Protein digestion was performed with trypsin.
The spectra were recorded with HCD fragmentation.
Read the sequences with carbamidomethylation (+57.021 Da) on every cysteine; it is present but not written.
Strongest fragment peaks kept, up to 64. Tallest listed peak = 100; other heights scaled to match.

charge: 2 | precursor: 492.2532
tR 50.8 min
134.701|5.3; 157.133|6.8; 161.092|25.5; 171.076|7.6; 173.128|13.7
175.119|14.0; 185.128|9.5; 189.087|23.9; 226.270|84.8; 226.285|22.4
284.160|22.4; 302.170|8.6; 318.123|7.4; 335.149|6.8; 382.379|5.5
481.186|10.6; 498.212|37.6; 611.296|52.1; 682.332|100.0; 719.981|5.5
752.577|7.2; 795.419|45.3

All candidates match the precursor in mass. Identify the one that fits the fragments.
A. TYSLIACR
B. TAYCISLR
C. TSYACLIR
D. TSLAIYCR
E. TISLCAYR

The peptide is TSLAIYCR (D).

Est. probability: 0.99
Annotated peaks: 175.119 (y1) | 335.149 (y2) | 498.212 (y3) | 611.296 (y4) | 682.332 (y5) | 795.419 (y6) | 189.087 (b2) | 302.170 (b3) | 318.123 (y2-17) | 481.186 (y3-17) | 171.076 (b2-18) | 284.160 (b3-18) | 161.092 (a2) | 157.133 (int LA-28) | 185.128 (int LA)